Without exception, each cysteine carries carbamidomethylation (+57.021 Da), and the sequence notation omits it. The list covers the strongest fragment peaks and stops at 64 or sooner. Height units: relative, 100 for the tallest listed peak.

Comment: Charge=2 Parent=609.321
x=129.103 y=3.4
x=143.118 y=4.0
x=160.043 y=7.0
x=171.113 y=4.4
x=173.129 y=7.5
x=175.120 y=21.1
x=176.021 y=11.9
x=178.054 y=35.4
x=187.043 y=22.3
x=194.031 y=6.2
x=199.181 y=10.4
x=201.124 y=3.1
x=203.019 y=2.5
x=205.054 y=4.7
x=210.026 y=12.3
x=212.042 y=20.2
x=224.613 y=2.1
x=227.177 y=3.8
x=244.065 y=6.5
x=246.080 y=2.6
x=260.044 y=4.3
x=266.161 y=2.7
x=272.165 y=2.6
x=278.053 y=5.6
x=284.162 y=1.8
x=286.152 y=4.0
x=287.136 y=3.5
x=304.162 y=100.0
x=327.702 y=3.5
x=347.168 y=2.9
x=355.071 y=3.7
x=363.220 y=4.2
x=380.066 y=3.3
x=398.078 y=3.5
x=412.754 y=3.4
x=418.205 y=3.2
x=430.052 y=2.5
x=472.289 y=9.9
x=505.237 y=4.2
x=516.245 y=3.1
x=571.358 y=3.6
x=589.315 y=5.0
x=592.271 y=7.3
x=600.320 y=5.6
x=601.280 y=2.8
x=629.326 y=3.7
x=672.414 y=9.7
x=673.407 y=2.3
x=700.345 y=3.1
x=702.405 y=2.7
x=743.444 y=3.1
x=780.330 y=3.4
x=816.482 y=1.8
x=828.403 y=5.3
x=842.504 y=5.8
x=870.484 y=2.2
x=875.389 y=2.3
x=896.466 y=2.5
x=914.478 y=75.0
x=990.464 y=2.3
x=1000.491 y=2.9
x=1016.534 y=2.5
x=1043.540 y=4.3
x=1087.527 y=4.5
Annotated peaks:
175.12 y1 +R
304.16 y2 +E
516.25 y4 +PD
629.33 y5 +L
201.12 b2 +IS
589.32 b5 +TMR
702.41 b6 +L
914.48 b8 +PD
286.15 y2-H2O
287.14 y2-NH3
1000.49 y8-NH3
1087.53 y9-NH3
284.16 b3-H2O
896.47 b8-H2O
173.13 a2
600.32 precursor-H2O 2+
ID: ISTMRLPDER
Confidence: secure
Other contenders: nothing close
Modifications: none
Share of listed intensity explained: 47%
Bonds covered: 5 of 9
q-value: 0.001
Protein: Insulin-like growth factor-binding protein 2 (IGFBP2, P18065)
Organism: Homo sapiens
Order not fixed by the main ion series: I1-S2, T3-R5, P7-D8

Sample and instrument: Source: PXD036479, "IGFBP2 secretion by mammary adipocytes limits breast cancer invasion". The sample was taken from Homo sapiens. Sample conditions: material: conditioned medium; extract: GFP-trap immunoprecipitation after DTBP cross-linking. Proteins were subjected to digestion with trypsin. The spectra come from Q Exactive HF, and fragmentation was by HCD.